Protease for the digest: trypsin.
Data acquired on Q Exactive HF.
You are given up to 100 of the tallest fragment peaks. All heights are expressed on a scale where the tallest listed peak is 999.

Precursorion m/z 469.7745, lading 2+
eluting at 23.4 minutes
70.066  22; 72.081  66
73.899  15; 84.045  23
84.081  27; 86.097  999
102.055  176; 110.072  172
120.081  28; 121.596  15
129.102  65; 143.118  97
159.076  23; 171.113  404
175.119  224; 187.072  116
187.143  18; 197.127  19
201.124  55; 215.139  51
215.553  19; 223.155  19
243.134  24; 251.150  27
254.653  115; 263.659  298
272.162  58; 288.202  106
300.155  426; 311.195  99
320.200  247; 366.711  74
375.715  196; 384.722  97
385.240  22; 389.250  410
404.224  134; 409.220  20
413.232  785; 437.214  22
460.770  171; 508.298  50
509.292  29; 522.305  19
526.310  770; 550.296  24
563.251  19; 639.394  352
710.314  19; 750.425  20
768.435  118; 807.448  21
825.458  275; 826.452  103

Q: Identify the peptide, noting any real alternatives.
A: VAEIHTLR
Conf.: probable
Alternative assignments: GLEIHGKGK (unlikely)
Different peptides fit this precursor.

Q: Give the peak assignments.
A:
72.081,Imm-V
84.045,Imm-E-H2O
86.097,Imm-L/I
102.055,Imm-E
110.072,Imm-H
143.118,a2+
171.113,b2+
175.119,y1+
187.143,internal-TL-CO
197.127,internal-TL-H2O
215.139,internal-TL
223.155,internal-IH-CO
243.134,internal-EI
251.150,internal-IH
254.653,y4-H2O++
263.659,y4++
272.162,a3+
288.202,y2+
300.155,b3+
311.195,y5-H2O++
320.200,y5++
375.715,y6-H2O++
384.722,y6++
389.250,y3+
460.770,precursor-H2O++
508.298,y4-H2O+
522.305,a5+
526.310,y4+
550.296,b5+
639.394,y5+
750.425,y6-H2O+
768.435,y6+

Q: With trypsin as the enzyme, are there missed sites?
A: No missed cleavages.

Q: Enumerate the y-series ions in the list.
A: y1, y2, y3, y4, y5 and y6.

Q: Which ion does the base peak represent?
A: Identity of m/z 86.097: Imm-L/I - the immonium ion of leucine or isoleucine.

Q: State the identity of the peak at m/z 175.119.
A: The peak at m/z 175.119 is assigned to y1+, which represents the last residue (R), charge 1+.